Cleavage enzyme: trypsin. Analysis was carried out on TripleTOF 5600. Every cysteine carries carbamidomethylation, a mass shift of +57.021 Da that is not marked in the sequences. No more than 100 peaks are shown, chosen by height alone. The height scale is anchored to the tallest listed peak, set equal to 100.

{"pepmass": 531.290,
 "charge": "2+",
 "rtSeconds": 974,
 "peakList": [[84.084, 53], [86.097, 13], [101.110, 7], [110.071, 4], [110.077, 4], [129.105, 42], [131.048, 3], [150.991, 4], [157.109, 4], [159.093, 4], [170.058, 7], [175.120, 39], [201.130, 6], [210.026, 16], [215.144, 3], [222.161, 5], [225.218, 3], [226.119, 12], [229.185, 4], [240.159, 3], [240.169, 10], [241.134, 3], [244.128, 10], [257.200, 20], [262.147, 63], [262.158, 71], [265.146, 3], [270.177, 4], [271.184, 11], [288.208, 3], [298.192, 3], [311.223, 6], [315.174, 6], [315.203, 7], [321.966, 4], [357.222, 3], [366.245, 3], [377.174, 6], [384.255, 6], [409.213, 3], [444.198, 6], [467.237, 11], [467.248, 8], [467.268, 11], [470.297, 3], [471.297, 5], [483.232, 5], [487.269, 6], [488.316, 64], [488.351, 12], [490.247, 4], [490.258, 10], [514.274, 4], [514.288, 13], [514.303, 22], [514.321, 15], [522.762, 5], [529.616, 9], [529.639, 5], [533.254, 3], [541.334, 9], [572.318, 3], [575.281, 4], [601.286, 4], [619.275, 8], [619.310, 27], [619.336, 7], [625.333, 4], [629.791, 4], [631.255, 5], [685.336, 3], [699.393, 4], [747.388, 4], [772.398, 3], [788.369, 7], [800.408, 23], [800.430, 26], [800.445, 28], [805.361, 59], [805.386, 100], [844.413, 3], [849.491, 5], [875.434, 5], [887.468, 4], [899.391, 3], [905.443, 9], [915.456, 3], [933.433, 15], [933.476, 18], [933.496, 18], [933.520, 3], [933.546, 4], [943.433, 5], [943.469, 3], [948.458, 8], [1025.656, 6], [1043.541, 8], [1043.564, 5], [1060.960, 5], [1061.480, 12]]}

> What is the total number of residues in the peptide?
Residue count: 8.

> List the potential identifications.
KKWELDSR (99%)

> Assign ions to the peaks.
immonium L/I	86.097
y1-H2O	157.109
immonium W	159.093
y1	175.120
b2-NH3	240.169
b2	257.200
y2	262.147
y3	377.174
y7++	467.248
y4	490.258
b4	572.318
y5-H2O	601.286
y5	619.310
y6-NH3	788.369
b6	800.430
y6	805.386
b7	887.468
y7-H2O	915.456
y7	933.476